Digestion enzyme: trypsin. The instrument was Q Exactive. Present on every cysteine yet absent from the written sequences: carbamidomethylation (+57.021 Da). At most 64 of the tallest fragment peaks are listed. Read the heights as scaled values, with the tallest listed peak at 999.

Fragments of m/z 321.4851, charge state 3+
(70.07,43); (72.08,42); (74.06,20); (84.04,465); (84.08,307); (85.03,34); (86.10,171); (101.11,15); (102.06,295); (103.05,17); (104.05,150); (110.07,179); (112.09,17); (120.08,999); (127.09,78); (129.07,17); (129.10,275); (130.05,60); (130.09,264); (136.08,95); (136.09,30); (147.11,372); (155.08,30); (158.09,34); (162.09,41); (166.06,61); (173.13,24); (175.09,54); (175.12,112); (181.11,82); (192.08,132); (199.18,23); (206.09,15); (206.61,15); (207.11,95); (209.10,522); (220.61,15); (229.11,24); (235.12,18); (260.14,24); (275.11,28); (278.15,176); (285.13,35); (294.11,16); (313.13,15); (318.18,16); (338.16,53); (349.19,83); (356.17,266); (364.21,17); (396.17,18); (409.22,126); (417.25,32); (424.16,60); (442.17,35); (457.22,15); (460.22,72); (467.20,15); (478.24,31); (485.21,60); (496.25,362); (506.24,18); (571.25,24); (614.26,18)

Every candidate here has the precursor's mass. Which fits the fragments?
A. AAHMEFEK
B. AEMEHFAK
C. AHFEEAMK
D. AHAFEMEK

C: AHFEEAMK.

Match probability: 99%
Fragment ions: 74.06 [y1^2+] | 84.04 [imm E-H2O] | 84.08 [imm K-NH3] | 101.11 [imm K] | 102.06 [imm E] | 104.05 [imm M] | 110.07 [imm H] | 120.08 [imm F] | 129.10 [y1-H2O] | 130.09 [y1-NH3] | 147.11 [y1] | 181.11 [a2] | 209.10 [b2] | 260.14 [y2-H2O] | 278.15 [y2] | 285.13 [internal-HF] | 338.16 [b3-H2O] | 349.19 [y3] | 356.17 [b3] | 457.22 [a4] | 460.22 [y4-H2O] | 467.20 [b4-H2O] | 485.21 [b4] | 614.26 [b5]